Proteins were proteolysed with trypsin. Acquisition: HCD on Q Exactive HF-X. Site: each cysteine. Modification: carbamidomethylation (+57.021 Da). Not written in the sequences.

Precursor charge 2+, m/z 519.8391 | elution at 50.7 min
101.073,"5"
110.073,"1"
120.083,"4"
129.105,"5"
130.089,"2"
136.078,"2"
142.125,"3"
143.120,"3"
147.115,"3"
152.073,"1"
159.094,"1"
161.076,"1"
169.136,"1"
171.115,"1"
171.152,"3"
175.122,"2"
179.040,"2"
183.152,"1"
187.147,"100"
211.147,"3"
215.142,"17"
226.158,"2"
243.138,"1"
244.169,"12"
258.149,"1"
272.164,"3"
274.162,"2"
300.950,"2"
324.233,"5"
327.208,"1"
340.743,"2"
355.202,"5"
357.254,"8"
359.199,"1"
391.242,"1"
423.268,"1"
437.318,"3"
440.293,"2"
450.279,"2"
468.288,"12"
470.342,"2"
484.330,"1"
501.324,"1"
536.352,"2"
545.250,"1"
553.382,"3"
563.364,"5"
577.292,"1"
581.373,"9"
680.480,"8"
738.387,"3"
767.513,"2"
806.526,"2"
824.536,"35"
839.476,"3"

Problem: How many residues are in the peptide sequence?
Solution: Its length is 10 residues.

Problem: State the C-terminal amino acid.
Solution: The residue is lysine (K).

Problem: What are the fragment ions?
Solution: 147.115 [y1] | 244.169 [y2] | 357.254 [y3] | 470.342 [y4] | 680.480 [y6] | 340.743 [y6++] | 767.513 [y7] | 824.536 [y8] | 215.142 [b2] | 272.164 [b3] | 359.199 [b4] | 129.105 [y1-H2O] | 130.089 [y1-NH3] | 226.158 [y2-H2O] | 806.526 [y8-H2O] | 187.147 [a2] | 143.120 [internal-IG-CO] | 171.115 [internal-IG] | 183.152 [internal-PL-CO] | 211.147 [internal-PL] | 258.149 [internal-IGS] | 324.233 [internal-PLI] | 355.202 [internal-IGSP] | 437.318 [internal-PLIL]

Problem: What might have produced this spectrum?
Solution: TIGSPLILPK
Est. probability: 99%
Next best: -

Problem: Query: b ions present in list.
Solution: b2, b3 and b4.